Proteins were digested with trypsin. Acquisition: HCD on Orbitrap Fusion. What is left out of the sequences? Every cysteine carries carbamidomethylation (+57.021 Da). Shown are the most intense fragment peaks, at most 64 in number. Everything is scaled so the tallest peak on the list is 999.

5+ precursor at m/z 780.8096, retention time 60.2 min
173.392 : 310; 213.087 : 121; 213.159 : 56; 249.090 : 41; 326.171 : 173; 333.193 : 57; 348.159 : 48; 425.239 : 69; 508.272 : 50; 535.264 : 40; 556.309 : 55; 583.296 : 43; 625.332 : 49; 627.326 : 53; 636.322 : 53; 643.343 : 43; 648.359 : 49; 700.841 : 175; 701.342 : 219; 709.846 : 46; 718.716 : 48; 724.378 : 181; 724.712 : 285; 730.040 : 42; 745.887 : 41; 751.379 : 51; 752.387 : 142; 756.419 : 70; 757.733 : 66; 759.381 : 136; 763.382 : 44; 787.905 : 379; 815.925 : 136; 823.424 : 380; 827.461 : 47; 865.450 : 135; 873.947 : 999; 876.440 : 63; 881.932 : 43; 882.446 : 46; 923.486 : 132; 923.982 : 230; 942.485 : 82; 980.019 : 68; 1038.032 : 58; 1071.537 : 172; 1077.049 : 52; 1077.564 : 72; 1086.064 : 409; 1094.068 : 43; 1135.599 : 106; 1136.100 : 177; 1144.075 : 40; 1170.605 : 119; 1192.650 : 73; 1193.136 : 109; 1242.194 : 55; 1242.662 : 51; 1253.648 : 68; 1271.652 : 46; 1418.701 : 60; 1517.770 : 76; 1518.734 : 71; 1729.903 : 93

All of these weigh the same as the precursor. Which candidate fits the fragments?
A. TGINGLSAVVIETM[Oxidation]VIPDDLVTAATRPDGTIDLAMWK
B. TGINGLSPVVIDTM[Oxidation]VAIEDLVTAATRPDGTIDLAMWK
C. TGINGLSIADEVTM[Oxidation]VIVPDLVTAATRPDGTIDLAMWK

Option C. For the b and y ions, the match counts are 13 for A, 12 for B and 24 for C.

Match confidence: 0.99
Fragment matches:
- 333.193: y2
- 535.264: y4
- 648.359: y5
- 763.382: y6
- 752.387: y13^2+
- 787.905: y14^2+
- 823.424: y15^2+
- 873.947: y16^2+
- 923.486: y17^2+
- 980.019: y18^2+
- 1086.064: y20^2+
- 724.378: y20^3+
- 1135.599: y21^2+
- 556.309: b6
- 643.343: b7
- 756.419: b8
- 827.461: b9
- 942.485: b10
- 1071.537: b11
- 1170.605: b12
- 1271.652: b13
- 1418.701: b14
- 1517.770: b15
- 1729.903: b17
- 1077.049: y20-H2O^2+
- 1077.564: y20-NH3^2+
- 625.332: b7-H2O
- 1253.648: b13-H2O
- 213.087: PD internal
- 213.159: VI internal
- 249.090: TM[Oxidation] internal
- 326.171: PDL internal
- 348.159: VTM[Oxidation] internal
- 425.239: IVPD internal
- 724.712: y20^3+ 13C
- 923.982: y17^2+ 13C
- 1136.100: y21^2+ 13C